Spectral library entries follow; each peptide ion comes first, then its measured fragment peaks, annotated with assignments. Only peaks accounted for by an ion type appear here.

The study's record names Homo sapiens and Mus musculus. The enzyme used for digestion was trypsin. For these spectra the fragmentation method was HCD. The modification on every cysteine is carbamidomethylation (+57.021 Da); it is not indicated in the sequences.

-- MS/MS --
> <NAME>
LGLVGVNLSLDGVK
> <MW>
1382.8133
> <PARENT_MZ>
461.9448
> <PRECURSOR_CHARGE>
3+
1) 845.46:20 <y(8)>
2) 731.44:22 <y(7)>
3) 618.35:100 <y(6)>
4) 531.32:36 <y(5)>
5) 418.23:27 <y(4)>
6) 303.20:33 <y(3)>
7) 246.18:16 <y(2)>
8) 171.11:34 <b(2)>
9) 147.11:35 <y(1)>
10) 143.12:35 <a(2)>
11) 130.09:40 <y(1)-NH3>
12) 129.10:63 <y(1)-H2O>
Match confidence: 99%

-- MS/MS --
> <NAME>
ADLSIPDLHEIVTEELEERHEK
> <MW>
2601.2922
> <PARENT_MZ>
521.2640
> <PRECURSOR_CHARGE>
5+
1) 945.99:26 <y(15)^2>
2) 889.44:22 <y(14)^2>
3) 827.40:24 <y(6)>
4) 821.41:26 <y(13)^2 13C>
5) 820.92:23 <y(13)^2>
6) 811.90:14 <y(13)-H2O^2>
7) 705.36:41 <internal PDLHEI>
8) 701.68:100 <y(17)^3>
9) 699.86:27 <y(11)^2>
10) 669.34:16 <y(16)^3>
11) 650.31:75 <y(10)^2>
12) 630.99:19 <y(15)^3>
13) 599.79:23 <y(9)^2>
14) 593.29:24 <y(14)^3>
15) 592.27:33 <internal PDLHE>
16) 535.27:39 <y(8)^2>
17) 526.75:27 <y(8)-NH3^2>
18) 526.27:11 <y(8)-H2O^2>
19) 482.26:12 <b(5)-H2O>
20) 470.75:27 <y(7)^2>
21) 414.20:11 <y(6)^2>
22) 387.19:29 <b(4)>
23) 369.18:40 <b(4)-H2O>
24) 300.16:15 <b(3)>
25) 272.17:11 <a(3)>
26) 187.07:32 <b(2)>
27) 159.08:26 <a(2)>
28) 147.11:49 <y(1)>
29) 129.10:36 <y(1)-H2O>
30) 110.07:38 <immonium H>
Match confidence: 99%